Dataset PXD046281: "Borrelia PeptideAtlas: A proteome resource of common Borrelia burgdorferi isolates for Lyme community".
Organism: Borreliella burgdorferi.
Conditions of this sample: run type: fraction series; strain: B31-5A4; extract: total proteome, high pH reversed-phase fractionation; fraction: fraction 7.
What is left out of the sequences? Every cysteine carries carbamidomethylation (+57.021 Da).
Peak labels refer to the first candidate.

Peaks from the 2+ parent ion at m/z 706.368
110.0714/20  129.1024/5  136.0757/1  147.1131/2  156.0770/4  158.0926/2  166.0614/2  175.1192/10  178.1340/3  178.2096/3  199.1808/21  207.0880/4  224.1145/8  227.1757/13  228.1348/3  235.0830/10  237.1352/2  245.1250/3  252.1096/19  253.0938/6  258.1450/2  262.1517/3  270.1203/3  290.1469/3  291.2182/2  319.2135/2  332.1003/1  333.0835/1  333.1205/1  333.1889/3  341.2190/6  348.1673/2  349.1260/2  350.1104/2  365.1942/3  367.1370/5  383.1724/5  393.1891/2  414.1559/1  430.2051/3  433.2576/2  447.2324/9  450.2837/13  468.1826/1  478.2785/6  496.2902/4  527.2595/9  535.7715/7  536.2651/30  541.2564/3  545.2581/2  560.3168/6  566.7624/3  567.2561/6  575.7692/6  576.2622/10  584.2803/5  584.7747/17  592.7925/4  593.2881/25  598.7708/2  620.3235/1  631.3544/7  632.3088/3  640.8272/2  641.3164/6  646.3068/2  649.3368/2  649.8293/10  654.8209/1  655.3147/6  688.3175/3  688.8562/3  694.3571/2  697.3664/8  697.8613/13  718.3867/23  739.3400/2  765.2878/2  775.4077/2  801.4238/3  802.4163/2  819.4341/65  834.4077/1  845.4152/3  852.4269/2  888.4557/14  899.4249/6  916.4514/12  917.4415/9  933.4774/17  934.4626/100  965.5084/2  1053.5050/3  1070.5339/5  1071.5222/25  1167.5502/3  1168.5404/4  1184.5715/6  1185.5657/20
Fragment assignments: 175.1192 = y1 +R | 262.1517 = y2 +S | 333.1889 = y3 +A | 447.2324 = y4 +N | 560.3168 = y5 +I | 631.3544 = y6 +A | 718.3867 = y7 +S | 819.4341 = y8 +T | 934.4626 = y9 +N(+0.98) | 1071.5222 = y10 +H | 536.2651 = y10^2 | 1185.5657 = y11 +N | 649.8293 = y12^2 +I | 227.1757 = b2 +II | 341.2190 = b3 +N | 478.2785 = b4 +H | 694.3571 = b6 +N(+0.98)T | 852.4269 = b8 +SA | 965.5084 = b9 +I | 158.0926 = y1-NH3 | 245.1250 = y2-NH3 | 430.2051 = y4-NH3 | 801.4238 = y8-H2O | 916.4514 = y9-H2O | 917.4415 = y9-NH3 | 1053.5050 = y10-H2O | 527.2595 = y10-H2O^2 | 1167.5502 = y11-H2O | 1168.5404 = y11-NH3 | 584.2803 = y11-H2O^2 | 584.7747 = y11-NH3^2 | 640.8272 = y12-H2O^2 | 641.3164 = y12-NH3^2 | 834.4077 = b8-H2O | 199.1808 = a2 | 450.2837 = a4 | 697.3664 = p-H2O^2 | 697.8613 = p-NH3^2 | 224.1145 = int. NH-CO | 228.1348 = int. IN | 252.1096 = int. NH | 253.0938 = int. HN(+0.98) | 365.1942 = int. INH | 367.1370 = int. NHN(+0.98) | 468.1826 = int. NHN(+0.98)T | 110.0714 = imm(H) | 802.4163 = y8-H2O+i
Call: IINHN(+0.98)TSAINASR (near certain)
Chemical formula: C58H98N20O21 | Precursor neutral mass: 1410.721 Da | Order not fixed by the main ion series: none